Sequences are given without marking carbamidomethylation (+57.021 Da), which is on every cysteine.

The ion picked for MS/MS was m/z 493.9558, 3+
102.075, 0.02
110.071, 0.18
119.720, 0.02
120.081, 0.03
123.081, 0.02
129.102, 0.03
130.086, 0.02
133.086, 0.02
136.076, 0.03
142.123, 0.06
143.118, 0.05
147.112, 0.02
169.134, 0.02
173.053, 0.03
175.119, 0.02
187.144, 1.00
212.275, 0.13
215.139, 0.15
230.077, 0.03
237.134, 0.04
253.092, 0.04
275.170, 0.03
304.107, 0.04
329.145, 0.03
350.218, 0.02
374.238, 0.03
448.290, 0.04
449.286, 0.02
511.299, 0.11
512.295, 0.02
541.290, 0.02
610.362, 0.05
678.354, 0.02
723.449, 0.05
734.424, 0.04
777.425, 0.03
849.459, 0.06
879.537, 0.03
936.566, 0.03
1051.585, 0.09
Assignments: {"147.112": "y1", "275.170": "y2", "374.238": "y3", "511.299": "y4", "610.362": "y5", "723.449": "y6", "879.537": "y8", "936.566": "y9", "1051.585": "y10", "215.139": "b2", "129.102": "y1-H2O", "130.086": "y1-NH3", "187.144": "a2", "173.053": "int DG", "230.077": "int DGG", "237.134": "int VH", "329.145": "int DGGV", "350.218": "int LVH", "449.286": "int VLVH", "110.071": "imm. H"}
Peptide call: TITLDGGVLVHVQK
Est. probability: 99%
Other candidates: none
Mods: none
Calculated monoisotopic mass: 1478.8457 Da
Bonds covered: 10 of 13
Species: Homo sapiens
Precursor neutral mass: 1478.846 Da
Termini: one end was not made by the enzyme
Order taken from the database: T1-I2, T3-L4, G7-V8

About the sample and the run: Sample origin: Homo sapiens. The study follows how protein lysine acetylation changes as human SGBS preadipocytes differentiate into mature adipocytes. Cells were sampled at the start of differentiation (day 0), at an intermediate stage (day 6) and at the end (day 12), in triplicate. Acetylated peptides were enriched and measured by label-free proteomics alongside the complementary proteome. Recorded for this sample: strain: SGBS; material: differentiating adipocytes (cells); treatment: adipogenic differentiation; extract: acetyl-lysine immunoaffinity enriched peptides. Proteins were proteolysed with trypsin. Mass spectrometer used: Q Exactive HF.